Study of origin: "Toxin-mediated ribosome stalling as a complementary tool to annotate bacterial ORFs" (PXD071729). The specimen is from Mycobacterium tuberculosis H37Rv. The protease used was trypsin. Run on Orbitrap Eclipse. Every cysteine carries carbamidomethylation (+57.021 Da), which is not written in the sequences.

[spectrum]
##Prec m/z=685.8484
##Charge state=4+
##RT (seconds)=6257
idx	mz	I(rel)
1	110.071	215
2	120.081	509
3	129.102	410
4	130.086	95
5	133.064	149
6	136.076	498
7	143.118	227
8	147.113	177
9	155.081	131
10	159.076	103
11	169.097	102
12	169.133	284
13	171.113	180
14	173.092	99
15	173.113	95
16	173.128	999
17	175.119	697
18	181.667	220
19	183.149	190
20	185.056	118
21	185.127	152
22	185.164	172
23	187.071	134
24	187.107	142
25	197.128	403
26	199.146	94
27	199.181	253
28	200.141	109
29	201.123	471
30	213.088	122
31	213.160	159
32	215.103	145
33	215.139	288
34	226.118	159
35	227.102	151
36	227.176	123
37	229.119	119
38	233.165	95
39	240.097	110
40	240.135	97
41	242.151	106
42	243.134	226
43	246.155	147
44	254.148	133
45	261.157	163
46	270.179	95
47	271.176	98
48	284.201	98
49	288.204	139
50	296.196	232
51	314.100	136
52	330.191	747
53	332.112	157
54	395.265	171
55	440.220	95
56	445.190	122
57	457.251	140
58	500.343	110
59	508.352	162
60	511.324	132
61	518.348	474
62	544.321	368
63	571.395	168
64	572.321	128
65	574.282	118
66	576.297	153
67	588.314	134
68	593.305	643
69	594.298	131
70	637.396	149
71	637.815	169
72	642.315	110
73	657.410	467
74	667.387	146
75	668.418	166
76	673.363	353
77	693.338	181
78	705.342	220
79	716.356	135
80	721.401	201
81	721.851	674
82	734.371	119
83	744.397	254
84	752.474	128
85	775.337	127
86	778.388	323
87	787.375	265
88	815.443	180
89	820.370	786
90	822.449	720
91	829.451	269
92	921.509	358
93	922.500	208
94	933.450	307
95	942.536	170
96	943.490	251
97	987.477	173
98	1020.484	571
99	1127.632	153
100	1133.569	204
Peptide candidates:
#1 DSEIDKVVGLELGADDYVTKPYSAR 99%
PTMs: none
Formula: C120H190N30O43
Theoretical neutral mass: 2739.3603 Da
Error: +1.5 ppm
Intensity explained: 24%
Bonds covered: 13 of 24
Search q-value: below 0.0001
Protein's organism: Mycobacterium tuberculosis
Order taken from the database: D1-E3, D5-V7, V8-G9, L10-E11, A14-Y17, P21-S23
What each peak is: 136.076 = Imm-Y; 175.119 = y1; 185.056 = b2-18; 242.151 = int(LGA); 246.155 = y2; 270.179 = int(VGL); 314.100 = b3-18; 332.112 = b3; 445.190 = b4; 593.305 = y5; 693.338 = y12(2+); 721.401 = y6; 721.851 = y13(2+); 778.388 = y14(2+); 787.375 = b7; 822.449 = y7; 921.509 = y8; 943.490 = b9